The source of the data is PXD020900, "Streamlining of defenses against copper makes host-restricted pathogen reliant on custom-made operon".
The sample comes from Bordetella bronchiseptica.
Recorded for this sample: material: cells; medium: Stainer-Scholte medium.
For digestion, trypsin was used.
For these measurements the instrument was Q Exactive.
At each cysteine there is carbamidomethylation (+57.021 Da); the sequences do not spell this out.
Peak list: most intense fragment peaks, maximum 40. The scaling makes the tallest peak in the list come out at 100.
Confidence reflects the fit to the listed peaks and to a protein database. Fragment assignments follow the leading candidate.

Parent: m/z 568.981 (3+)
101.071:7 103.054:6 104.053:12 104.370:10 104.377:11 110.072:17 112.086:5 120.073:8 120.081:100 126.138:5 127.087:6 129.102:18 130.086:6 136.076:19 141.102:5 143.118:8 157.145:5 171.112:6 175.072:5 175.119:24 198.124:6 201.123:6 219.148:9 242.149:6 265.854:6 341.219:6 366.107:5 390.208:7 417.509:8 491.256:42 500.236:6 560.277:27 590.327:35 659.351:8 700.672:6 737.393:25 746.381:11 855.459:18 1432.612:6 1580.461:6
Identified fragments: 175.119 y1 +R, 390.208 y3 +NT, 491.256 y4 +T, 590.327 y5 +V, 737.393 y6 +F, 855.459 b8, 560.277 y10-18^2+, 201.123 internal-VT, 242.149 internal-QL, 341.219 internal-VQL, 101.071 immonium Q, 112.086 immonium R-17, 120.081 immonium F
First choice: KVQLVGDDLFVTNTR 0.90
Elemental formula: C75H125N21O24
Explained intensity: 58%
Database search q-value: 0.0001
From protein: Enolase (eno, Q7WD75)
Position in protein: 307-321
Protein's organism: Bordetella bronchiseptica
Observed mass: 1703.921 Da
Order taken from the database: K1-D8, N13-T14